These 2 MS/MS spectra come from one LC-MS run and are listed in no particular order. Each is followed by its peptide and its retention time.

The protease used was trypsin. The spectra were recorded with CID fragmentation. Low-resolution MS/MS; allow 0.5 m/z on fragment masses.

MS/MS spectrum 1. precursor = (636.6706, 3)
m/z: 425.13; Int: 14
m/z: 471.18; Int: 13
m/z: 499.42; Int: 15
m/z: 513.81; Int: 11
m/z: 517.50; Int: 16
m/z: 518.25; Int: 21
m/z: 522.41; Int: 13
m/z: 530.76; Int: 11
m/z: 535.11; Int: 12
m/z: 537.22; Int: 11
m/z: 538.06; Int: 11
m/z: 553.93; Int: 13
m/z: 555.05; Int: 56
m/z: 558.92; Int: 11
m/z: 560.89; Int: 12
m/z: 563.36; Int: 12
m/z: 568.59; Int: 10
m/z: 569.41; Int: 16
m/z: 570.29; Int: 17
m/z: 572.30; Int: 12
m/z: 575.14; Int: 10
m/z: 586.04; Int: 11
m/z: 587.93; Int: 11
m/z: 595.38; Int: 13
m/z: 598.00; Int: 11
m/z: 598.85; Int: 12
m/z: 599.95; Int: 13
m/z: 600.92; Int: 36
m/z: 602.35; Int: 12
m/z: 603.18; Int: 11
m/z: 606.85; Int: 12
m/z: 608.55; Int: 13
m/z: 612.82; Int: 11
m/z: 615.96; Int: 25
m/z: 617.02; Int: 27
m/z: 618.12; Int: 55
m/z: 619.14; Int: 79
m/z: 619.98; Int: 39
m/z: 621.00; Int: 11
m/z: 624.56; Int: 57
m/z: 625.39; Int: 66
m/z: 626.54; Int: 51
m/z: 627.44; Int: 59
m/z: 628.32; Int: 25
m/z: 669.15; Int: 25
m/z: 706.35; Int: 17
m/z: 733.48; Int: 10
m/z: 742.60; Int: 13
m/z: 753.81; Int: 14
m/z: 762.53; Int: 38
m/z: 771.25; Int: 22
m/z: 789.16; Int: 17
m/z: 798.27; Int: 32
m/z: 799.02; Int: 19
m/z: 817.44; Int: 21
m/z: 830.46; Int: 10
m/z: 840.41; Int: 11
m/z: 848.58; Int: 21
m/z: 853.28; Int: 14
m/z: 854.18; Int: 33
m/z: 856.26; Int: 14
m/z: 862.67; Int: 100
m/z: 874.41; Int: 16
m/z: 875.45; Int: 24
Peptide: ALEALNTHLASNTFLVGH
Estimated probability: 0.99
Fragment matches:
m/z: 425.13; Int: 14 <y4>
m/z: 471.18; Int: 13 <?>
m/z: 499.42; Int: 15 <?>
m/z: 513.81; Int: 11 <?>
m/z: 517.50; Int: 16 <?>
m/z: 518.25; Int: 21 <?>
m/z: 522.41; Int: 13 <?>
m/z: 530.76; Int: 11 <?>
m/z: 535.11; Int: 12 <?>
m/z: 537.22; Int: 11 <?>
m/z: 538.06; Int: 11 <?>
m/z: 553.93; Int: 13 <?>
m/z: 555.05; Int: 56 <?>
m/z: 558.92; Int: 11 <?>
m/z: 560.89; Int: 12 <?>
m/z: 563.36; Int: 12 <?>
m/z: 568.59; Int: 10 <?>
m/z: 569.41; Int: 16 <?>
m/z: 570.29; Int: 17 <?>
m/z: 572.30; Int: 12 <y5>
m/z: 575.14; Int: 10 <?>
m/z: 586.04; Int: 11 <?>
m/z: 587.93; Int: 11 <?>
m/z: 595.38; Int: 13 <?>
m/z: 598.00; Int: 11 <?>
m/z: 598.85; Int: 12 <?>
m/z: 599.95; Int: 13 <?>
m/z: 600.92; Int: 36 <?>
m/z: 602.35; Int: 12 <?>
m/z: 603.18; Int: 11 <?>
m/z: 606.85; Int: 12 <?>
m/z: 608.55; Int: 13 <?>
m/z: 612.82; Int: 11 <?>
m/z: 615.96; Int: 25 <?>
m/z: 617.02; Int: 27 <?>
m/z: 618.12; Int: 55 <b12²⁺>
m/z: 619.14; Int: 79 <?>
m/z: 619.98; Int: 39 <?>
m/z: 621.00; Int: 11 <?>
m/z: 624.56; Int: 57 <?>
m/z: 625.39; Int: 66 <?>
m/z: 626.54; Int: 51 <?>
m/z: 627.44; Int: 59 <?>
m/z: 628.32; Int: 25 <?>
m/z: 669.15; Int: 25 <b13²⁺>
m/z: 706.35; Int: 17 <?>
m/z: 733.48; Int: 10 <?>
m/z: 742.60; Int: 13 <b14²⁺>
m/z: 753.81; Int: 14 <?>
m/z: 762.53; Int: 38 <y14²⁺>
m/z: 771.25; Int: 22 <?>
m/z: 789.16; Int: 17 <?>
m/z: 798.27; Int: 32 <y15²⁺>
m/z: 799.02; Int: 19 <?>
m/z: 817.44; Int: 21 <?>
m/z: 830.46; Int: 10 <?>
m/z: 840.41; Int: 11 <?>
m/z: 848.58; Int: 21 <b16²⁺>
m/z: 853.28; Int: 14 <?>
m/z: 854.18; Int: 33 <?>
m/z: 856.26; Int: 14 <?>
m/z: 862.67; Int: 100 <y16²⁺>
m/z: 874.41; Int: 16 <y8>
m/z: 875.45; Int: 24 <?>
Elution time: 61.4 minutes

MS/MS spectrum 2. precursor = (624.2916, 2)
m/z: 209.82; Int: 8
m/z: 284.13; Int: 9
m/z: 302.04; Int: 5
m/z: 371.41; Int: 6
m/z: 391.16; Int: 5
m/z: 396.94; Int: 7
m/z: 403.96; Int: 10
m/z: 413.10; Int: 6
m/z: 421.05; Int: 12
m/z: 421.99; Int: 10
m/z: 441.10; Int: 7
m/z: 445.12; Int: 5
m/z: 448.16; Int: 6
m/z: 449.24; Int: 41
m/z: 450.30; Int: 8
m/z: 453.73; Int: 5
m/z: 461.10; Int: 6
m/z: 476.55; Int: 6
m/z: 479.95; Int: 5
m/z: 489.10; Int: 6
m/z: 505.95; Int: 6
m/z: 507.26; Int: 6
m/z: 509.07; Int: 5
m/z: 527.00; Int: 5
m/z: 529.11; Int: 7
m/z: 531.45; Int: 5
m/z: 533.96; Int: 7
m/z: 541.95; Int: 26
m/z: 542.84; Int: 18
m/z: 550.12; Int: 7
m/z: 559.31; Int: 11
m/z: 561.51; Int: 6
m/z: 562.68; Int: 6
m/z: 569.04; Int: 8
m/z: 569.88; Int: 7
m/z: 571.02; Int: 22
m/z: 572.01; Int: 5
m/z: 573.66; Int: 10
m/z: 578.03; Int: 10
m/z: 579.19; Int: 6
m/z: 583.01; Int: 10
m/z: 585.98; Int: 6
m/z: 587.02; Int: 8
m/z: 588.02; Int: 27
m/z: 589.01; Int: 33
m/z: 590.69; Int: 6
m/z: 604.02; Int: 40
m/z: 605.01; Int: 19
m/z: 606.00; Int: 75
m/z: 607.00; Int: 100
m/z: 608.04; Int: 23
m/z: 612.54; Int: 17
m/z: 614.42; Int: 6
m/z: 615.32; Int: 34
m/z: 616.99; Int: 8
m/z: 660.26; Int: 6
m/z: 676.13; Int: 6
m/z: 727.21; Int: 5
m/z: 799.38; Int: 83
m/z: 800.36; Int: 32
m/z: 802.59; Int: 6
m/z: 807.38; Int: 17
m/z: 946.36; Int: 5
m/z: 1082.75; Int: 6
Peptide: STLFPNFGSMF
Estimated probability: 0.98
Fragment matches:
m/z: 209.82; Int: 8 <?>
m/z: 284.13; Int: 9 <b3-H2O>
m/z: 302.04; Int: 5 <b3>
m/z: 371.41; Int: 6 <?>
m/z: 391.16; Int: 5 <?>
m/z: 396.94; Int: 7 <?>
m/z: 403.96; Int: 10 <?>
m/z: 413.10; Int: 6 <?>
m/z: 421.05; Int: 12 <a4>
m/z: 421.99; Int: 10 <?>
m/z: 441.10; Int: 7 <y4>
m/z: 445.12; Int: 5 <?>
m/z: 448.16; Int: 6 <?>
m/z: 449.24; Int: 41 <b4>
m/z: 450.30; Int: 8 <b4 M+1>
m/z: 453.73; Int: 5 <?>
m/z: 461.10; Int: 6 <?>
m/z: 476.55; Int: 6 <?>
m/z: 479.95; Int: 5 <?>
m/z: 489.10; Int: 6 <?>
m/z: 505.95; Int: 6 <?>
m/z: 507.26; Int: 6 <?>
m/z: 509.07; Int: 5 <?>
m/z: 527.00; Int: 5 <?>
m/z: 529.11; Int: 7 <?>
m/z: 531.45; Int: 5 <?>
m/z: 533.96; Int: 7 <?>
m/z: 541.95; Int: 26 <?>
m/z: 542.84; Int: 18 <?>
m/z: 550.12; Int: 7 <?>
m/z: 559.31; Int: 11 <?>
m/z: 561.51; Int: 6 <?>
m/z: 562.68; Int: 6 <?>
m/z: 569.04; Int: 8 <?>
m/z: 569.88; Int: 7 <?>
m/z: 571.02; Int: 22 <?>
m/z: 572.01; Int: 5 <?>
m/z: 573.66; Int: 10 <?>
m/z: 578.03; Int: 10 <?>
m/z: 579.19; Int: 6 <?>
m/z: 583.01; Int: 10 <?>
m/z: 585.98; Int: 6 <?>
m/z: 587.02; Int: 8 <?>
m/z: 588.02; Int: 27 <y5>
m/z: 589.01; Int: 33 <?>
m/z: 590.69; Int: 6 <?>
m/z: 604.02; Int: 40 <?>
m/z: 605.01; Int: 19 <?>
m/z: 606.00; Int: 75 <?>
m/z: 607.00; Int: 100 <?>
m/z: 608.04; Int: 23 <?>
m/z: 612.54; Int: 17 <?>
m/z: 614.42; Int: 6 <?>
m/z: 615.32; Int: 34 <parent-H2O²⁺>
m/z: 616.99; Int: 8 <?>
m/z: 660.26; Int: 6 <b6>
m/z: 676.13; Int: 6 <?>
m/z: 727.21; Int: 5 <?>
m/z: 799.38; Int: 83 <y7>
m/z: 800.36; Int: 32 <y7 M+1>
m/z: 802.59; Int: 6 <?>
m/z: 807.38; Int: 17 <b7>
m/z: 946.36; Int: 5 <y8>
m/z: 1082.75; Int: 6 <?>
Elution time: 94.6 minutes